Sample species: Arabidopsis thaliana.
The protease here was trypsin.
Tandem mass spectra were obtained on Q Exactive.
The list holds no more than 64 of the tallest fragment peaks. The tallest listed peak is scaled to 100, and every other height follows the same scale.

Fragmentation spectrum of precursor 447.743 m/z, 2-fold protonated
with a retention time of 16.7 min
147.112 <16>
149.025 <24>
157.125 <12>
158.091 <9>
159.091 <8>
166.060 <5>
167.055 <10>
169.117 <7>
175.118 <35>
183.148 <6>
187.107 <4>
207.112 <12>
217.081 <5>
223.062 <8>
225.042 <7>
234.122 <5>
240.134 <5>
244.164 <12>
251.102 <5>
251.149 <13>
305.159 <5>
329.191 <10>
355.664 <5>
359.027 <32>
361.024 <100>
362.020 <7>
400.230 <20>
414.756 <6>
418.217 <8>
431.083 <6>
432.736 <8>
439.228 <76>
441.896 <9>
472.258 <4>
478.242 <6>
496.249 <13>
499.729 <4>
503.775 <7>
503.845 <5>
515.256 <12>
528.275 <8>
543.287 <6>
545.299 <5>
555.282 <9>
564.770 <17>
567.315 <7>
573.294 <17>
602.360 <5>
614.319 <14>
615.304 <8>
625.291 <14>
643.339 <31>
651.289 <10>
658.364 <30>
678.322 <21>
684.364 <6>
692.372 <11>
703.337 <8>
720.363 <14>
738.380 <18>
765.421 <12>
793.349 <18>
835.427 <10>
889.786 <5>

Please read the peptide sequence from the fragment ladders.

The precursor m/z of 447.743 at charge 2+ translates to a neutral mass of 893.471 Da.

Reading from the C-terminal end, the y series starts at water plus a proton (19.018):
y1 175.118: +156.100 = R
y? 496.249: +321.131 = a gap (residues unknown)
y? 625.291: +129.042 = E
y? 738.380: +113.089 = L/I
From the final y ion to the full peptide (MH+): 156.10 = R

b series, read from the N-terminus, beginning at a proton (1.007):
b? 573.294: +572.287 = a gap (residues unknown)
b? 720.363: +147.069 = F
Last b ion to whole peptide (MH+, less water): 156.11 = R

Given the precursor mass, the b ion at 573.294 and the y ion at 496.249 break bonds that are 174.06 apart: a gap, perhaps A + C, or S + S

Partial sequence: RLE<174.06>FR. L stands for leucine or isoleucine, which have the same mass.

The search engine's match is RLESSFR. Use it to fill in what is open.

SS weighs 174.064, for the gap of 174.06.
Calculated mass 893.472 Da; observed 893.471 Da.

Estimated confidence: 98%
Fragment annotation: 439.228 parent-NH3²⁺, 175.118 y1, 738.380 y6, 573.294 b5, 720.363 b6, 625.291 y5, 496.249 y4, 692.372 a6, 555.282 b5-H2O, 158.091 y1-NH3, 703.337 b6-NH3, 478.242 y4-H2O, 545.299 a5, 305.159 y2-NH3